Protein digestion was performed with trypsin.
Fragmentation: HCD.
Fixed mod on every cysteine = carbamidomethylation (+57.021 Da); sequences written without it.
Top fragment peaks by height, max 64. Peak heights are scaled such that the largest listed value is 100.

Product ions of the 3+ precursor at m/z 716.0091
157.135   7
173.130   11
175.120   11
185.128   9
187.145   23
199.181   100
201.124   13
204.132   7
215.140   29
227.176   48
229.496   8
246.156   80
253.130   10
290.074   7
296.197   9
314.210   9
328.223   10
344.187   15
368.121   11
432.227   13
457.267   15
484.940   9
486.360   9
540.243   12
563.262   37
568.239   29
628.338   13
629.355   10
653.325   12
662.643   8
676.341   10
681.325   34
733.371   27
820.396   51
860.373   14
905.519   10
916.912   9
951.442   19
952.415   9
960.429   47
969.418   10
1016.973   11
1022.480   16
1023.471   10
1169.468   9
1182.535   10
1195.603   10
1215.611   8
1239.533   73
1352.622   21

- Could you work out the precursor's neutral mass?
  (m/z − 1.00728) × 3 = 2145.005 Da.

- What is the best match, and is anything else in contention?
  LLSIDDHIGCAMSGLMADAR
Reliability: secure
Lower-ranked matches: none in contention

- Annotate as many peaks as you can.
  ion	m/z
a2	199.181
y2	246.156
y12	1239.533
y8	820.396
b2	227.176
y18++	960.429
y5	563.262
y7	733.371
y13	1352.622
y9	951.442
y10	1022.480
y16++	860.373
y4	432.227
LS internal	201.124
LS-CO internal	173.130
y19++	1016.973
y1	175.120
DDH internal	368.121
y6	676.341
b3-H2O	296.197
y17++	916.912
b3	314.210

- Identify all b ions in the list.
  b2 and b3.

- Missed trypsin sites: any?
  None were missed.

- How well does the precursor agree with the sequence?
  The theoretical m/z is 716.0078, which gives an error of +1.8 ppm.